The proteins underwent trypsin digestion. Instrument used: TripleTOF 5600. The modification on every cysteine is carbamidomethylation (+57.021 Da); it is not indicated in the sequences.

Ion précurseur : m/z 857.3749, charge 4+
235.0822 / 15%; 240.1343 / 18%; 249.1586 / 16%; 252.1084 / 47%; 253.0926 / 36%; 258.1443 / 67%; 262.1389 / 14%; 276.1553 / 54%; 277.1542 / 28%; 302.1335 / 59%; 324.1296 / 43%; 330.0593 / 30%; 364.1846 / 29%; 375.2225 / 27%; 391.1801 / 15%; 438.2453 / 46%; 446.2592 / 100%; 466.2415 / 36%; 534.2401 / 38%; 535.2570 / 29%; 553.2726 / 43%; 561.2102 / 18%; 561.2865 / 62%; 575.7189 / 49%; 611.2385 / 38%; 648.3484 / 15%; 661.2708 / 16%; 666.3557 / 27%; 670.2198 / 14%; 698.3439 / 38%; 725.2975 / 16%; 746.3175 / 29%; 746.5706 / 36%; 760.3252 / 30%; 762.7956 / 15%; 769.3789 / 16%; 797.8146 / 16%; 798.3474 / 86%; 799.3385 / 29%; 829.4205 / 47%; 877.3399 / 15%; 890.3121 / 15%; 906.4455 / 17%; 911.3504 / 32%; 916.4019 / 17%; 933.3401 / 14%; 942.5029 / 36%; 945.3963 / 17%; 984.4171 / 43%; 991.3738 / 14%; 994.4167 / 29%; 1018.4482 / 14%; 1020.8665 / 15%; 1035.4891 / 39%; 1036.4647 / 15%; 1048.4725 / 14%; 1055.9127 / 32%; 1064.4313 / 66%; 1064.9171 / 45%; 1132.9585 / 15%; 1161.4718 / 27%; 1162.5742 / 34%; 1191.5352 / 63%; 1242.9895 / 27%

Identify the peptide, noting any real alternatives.
LTNHSLYLYGHCAEGDCREDEHAHDAVEK
Probability: 0.99

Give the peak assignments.
internal LY-CO 249.1586
internal NH 252.1084
internal HD 253.0926
y(2)-H2O 258.1443
y(2) 276.1553
internal LY 277.1542
internal AHD 324.1296
internal SLY 364.1846
y(3) 375.2225
a(4) 438.2453
y(4) 446.2592
b(4) 466.2415
b(5)-H2O 535.2570
b(5) 553.2726
internal DCRE 561.2102
y(5) 561.2865
b(6)-H2O 648.3484
b(6) 666.3557
y(6) 698.3439
y(7) 769.3789
y(13)²⁺ 798.3474
b(7) 829.4205
y(8) 906.4455
b(16)²⁺ 916.4019
b(8) 942.5029
y(17)²⁺ 984.4171
b(25)³⁺ 994.4167
y(9)-NH3 1018.4482
y(9) 1035.4891
y(18)-NH3²⁺ 1055.9127
y(18)²⁺ 1064.4313
y(19)²⁺ 1132.9585
y(20)²⁺ 1161.4718
b(10) 1162.5742
y(21)²⁺ 1242.9895

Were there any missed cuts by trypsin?
1, C-terminal to R18.

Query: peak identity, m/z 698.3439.
m/z 698.3439 represents y(6), namely the last 6 residues (HDAVEK), charge 1+.

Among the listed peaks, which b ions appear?
b4, b5, b6, b7, b8, b10, b16 and b25.